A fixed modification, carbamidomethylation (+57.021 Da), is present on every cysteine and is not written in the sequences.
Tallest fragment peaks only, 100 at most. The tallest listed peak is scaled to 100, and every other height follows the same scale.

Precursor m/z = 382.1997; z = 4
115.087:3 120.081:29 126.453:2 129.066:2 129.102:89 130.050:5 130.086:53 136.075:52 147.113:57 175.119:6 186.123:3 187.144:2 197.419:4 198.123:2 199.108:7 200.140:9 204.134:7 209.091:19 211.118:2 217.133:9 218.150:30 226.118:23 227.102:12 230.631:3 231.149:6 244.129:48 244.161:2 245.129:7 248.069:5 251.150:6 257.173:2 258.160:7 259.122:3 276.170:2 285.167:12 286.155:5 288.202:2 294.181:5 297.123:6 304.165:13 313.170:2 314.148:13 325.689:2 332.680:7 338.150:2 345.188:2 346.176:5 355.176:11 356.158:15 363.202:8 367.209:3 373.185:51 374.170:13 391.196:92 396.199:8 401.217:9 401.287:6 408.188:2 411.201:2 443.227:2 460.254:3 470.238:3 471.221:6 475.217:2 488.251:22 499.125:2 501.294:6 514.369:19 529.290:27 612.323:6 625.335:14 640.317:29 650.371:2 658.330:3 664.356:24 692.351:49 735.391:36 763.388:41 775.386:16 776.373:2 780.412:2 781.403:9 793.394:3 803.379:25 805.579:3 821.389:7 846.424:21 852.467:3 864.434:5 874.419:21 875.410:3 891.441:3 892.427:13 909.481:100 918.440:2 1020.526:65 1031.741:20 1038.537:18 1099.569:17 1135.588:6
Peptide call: DKFPEGARPFYAK
Match confidence: 0.99
PTMs: none
Monoisotopic mass: 1524.7725 Da
Precursor error: -1.8 ppm
Matched intensity: 60%
Cleavages seen: 9 of 12
Protein match: Aspartate--tRNA ligase, cytoplasmic (SMACR_00193, A0A8S9A0Y6)
Precursor neutral mass: 1524.770 Da
Cleavage: one end was not made by the enzyme
Residues whose order the peaks leave open: D1-K2, P9-Y11
Peaks accounted for: {"immonium F": 120.081, "GA internal": 129.066, "y1-H2O": 129.102, "y1-NH3": 130.086, "immonium Y": 136.075, "y1": 147.113, "y2-H2O": 200.140, "FP-CO internal": 217.133, "y2": 218.150, "b2-H2O": 226.118, "b2-NH3": 227.102, "b2": 244.129, "FP internal": 245.129, "KF internal": 276.170, "GAR internal": 285.167, "y5++": 313.170, "a3": 363.202, "b7++": 373.185, "b3-NH3": 374.170, "b3": 391.196, "PFY internal": 408.188, "a4": 460.254, "b4-H2O": 470.238, "b4-NH3": 471.221, "b4": 488.251, "y5": 625.335, "p++": 763.388, "y7": 852.467, "y8": 909.481, "y9-H2O": 1020.526, "y9": 1038.537, "y10": 1135.588}

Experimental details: The sample comes from Sordaria macrospora. Sample details: strain: R19027 (wild type); genotype: wild type; genome: PRJNA391581; material: mycelium; time: 7 days; medium: BMM liquid medium; method: trypsin digestion, pH 8. Digestion was done with trypsin.